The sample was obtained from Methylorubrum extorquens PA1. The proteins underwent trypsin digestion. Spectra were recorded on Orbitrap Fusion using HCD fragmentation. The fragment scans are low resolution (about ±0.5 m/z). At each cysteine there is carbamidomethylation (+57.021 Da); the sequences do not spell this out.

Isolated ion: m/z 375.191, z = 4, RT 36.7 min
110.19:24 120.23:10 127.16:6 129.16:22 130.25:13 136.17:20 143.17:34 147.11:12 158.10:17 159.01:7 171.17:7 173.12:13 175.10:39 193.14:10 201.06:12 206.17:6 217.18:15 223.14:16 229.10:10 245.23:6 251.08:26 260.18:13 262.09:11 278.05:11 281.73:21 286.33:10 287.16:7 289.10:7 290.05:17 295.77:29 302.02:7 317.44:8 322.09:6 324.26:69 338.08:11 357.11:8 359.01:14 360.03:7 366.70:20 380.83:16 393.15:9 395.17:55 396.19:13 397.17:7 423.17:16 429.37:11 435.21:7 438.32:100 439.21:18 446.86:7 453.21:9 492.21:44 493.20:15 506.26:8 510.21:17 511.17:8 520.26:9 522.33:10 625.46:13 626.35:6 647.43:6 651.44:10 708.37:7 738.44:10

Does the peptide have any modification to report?
No.

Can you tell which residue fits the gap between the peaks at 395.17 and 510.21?
The separation is 115.04, consistent with aspartate (D) at residue mass 115.03.

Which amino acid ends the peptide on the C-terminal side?
Arginine, R.

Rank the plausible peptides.
HLTTHGLDIDGYR
Confidence in the match: high, 99%

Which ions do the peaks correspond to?
- y1 +R, 175.10
- y2 +Y, 338.08
- y3 +G, 395.17
- y4 +D, 510.21
- y6 +DI, 738.44
- b2 +HL, 251.08
- b4 +TT, 453.21
- b5++ +H, 295.77
- b6 +G, 647.43
- b7++ +L, 380.83
- b8++ +D, 438.32
- y1-NH3, 158.10
- y4-H2O, 492.21
- b4-H2O, 435.21
- b8-H2O++, 429.37
- a2, 223.14
- b6++ or a3, 324.26
- imm Y, 136.17
- y3 13C, 396.19
- y4-H2O 13C, 493.20
- y4 13C, 511.17

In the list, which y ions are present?
y1, y2, y3, y4 and y6.